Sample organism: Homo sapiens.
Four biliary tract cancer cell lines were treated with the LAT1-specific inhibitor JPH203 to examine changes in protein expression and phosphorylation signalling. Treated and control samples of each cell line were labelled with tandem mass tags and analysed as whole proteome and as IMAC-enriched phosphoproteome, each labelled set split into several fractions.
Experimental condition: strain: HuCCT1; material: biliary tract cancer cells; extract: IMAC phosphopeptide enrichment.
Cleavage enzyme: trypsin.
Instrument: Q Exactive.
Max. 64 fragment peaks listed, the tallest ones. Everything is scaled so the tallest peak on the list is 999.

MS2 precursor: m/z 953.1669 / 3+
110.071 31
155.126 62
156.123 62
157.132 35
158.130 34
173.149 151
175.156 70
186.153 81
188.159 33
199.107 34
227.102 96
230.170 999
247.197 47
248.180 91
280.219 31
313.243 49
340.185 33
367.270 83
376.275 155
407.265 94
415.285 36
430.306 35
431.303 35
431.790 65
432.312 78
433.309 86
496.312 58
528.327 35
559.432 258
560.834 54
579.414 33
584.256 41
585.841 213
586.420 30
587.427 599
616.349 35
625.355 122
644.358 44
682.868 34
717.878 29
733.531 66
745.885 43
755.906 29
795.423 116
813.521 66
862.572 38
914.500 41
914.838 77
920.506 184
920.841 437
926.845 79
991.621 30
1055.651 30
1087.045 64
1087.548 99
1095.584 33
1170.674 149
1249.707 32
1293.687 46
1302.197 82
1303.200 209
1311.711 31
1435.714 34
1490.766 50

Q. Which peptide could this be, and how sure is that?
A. [TMT6plex]-K[TMT6plex]PEIEDVGS[Phospho]DEEEEK[TMT6plex]K[TMT6plex] (99%)

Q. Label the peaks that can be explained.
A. y1 (376.275) | y2 (733.531) | y2²⁺ (367.270) | y3 (862.572) | y3²⁺ (431.790) | y4 (991.621) | y4²⁺ (496.312) | y5²⁺ (560.834) | y6 (1249.707) | y6²⁺ (625.355) | y7²⁺ (682.868) | b1 (587.427) | b3 (813.521) | b3²⁺ (407.265) | b5 (1055.651) | b5²⁺ (528.327) | b6 (1170.674) | b6²⁺ (585.841) | y6-H2O²⁺ (616.349) | y9-H3PO4 (1490.766) | y9-H3PO4²⁺ (745.885) | y10-H3PO4²⁺ (795.423) | y15-H3PO4²⁺ (1087.045) | b10-H3PO4²⁺ (755.906) | a1 (559.432) | prec-H3PO4³⁺ (920.506) | internal PE-CO (199.107) | internal PE (227.102) | internal PEI (340.185) | internal PEIED (584.256) | intact tag (230.170) | prec-H3PO4³⁺+i (920.841) | y15-H3PO4²⁺+i (1087.548)